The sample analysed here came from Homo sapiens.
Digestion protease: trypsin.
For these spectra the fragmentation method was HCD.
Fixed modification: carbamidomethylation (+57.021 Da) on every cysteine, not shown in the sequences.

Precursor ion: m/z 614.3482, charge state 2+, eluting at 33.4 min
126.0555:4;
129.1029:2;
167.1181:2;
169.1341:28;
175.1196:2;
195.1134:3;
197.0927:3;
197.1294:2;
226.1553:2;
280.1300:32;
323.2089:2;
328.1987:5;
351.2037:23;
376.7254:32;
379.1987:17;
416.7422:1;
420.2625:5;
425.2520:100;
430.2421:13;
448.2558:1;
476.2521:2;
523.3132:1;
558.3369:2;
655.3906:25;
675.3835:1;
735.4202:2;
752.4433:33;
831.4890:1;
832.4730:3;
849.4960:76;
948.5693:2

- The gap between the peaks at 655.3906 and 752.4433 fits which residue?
  The spacing of 97.0527 matches proline (P), whose residue mass is 97.0528.

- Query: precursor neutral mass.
  A neutral mass of 1226.682 Da follows from (m/z − 1.00728) × 2.

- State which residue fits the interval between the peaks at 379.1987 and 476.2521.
  The separation is 97.0534, consistent with proline (P) at residue mass 97.0528.

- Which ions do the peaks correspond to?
  y1 +R at 175.1196 | y4 +PAS at 430.2421 | y5 +K at 558.3369 | y6 +P at 655.3906 | y6^2+ at 328.1987 | y7 +P at 752.4433 | y7^2+ at 376.7254 | y8 +P at 849.4960 | y8^2+ at 425.2520 | y9 +V at 948.5693 | y10^2+ +P at 523.3132 | b3 +[Gln->pyro-Glu]-QAP at 280.1300 | b4 +V at 379.1987 | b5 +P at 476.2521 | b9^2+ at 448.2558 | y7-NH3 at 735.4202 | y8-H2O at 831.4890 | y8-NH3 at 832.4730 | y8-NH3^2+ at 416.7422 | a4 at 351.2037 | internal PP-CO at 167.1181 | internal PV-CO at 169.1341 | internal PP at 195.1134 | internal PV at 197.1294 | internal PK at 226.1553 | internal PPK at 323.2089 | internal PPPK at 420.2625

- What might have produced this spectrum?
    [Gln->pyro-Glu]-QAPVPPPKPASR 0.99

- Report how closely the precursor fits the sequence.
  A theoretical m/z of 614.3459 puts the error at +3.8 ppm.

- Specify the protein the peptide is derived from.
  Phosphatase and actin regulator 2 (PHACTR2, O75167), residues 203 to 214.

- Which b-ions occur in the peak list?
  b3, b4, b5 and b9.

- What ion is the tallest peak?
  mz=425.2520; ion=y8^2+; description=the last 8 residues (PPPKPASR), charge 2+